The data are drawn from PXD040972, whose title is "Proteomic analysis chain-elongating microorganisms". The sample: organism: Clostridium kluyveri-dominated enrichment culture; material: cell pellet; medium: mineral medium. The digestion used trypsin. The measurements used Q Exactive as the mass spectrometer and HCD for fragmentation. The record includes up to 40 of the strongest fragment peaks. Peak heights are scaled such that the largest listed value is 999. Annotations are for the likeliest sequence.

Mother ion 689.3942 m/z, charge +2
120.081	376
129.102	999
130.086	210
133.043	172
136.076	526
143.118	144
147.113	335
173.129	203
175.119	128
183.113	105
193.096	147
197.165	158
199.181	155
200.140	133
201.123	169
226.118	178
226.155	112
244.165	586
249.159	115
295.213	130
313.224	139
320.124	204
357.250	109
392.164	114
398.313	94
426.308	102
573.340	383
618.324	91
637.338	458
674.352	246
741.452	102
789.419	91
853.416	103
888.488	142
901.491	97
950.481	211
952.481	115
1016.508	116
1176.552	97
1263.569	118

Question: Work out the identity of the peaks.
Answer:
ion	m/z
y1	147.113
y5	637.338
y7	853.416
y8	952.481
b2	200.140
b3	313.224
b4	426.308
b7	741.452
y1-H2O	129.102
y1-NH3	130.086
y5-CH4SO	573.340
y7-CH4SO	789.419
y8-CH4SO	888.488
b2-NH3	183.113
b3-H2O	295.213
a4	398.313
internal-PFM[Oxidation]	392.164
immonium F	120.081

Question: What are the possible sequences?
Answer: KALIVTDPFM[Oxidation]VK (firm, 99%)
Further peaks fit a co-eluting peptide: ISC[Carbamidomethyl]DNLGMELPK, charge 2, m/z 688.83; its peaks: b2 201.123, y2 244.165, y3 357.250, y6 674.352, y9 1016.508, y11 1263.569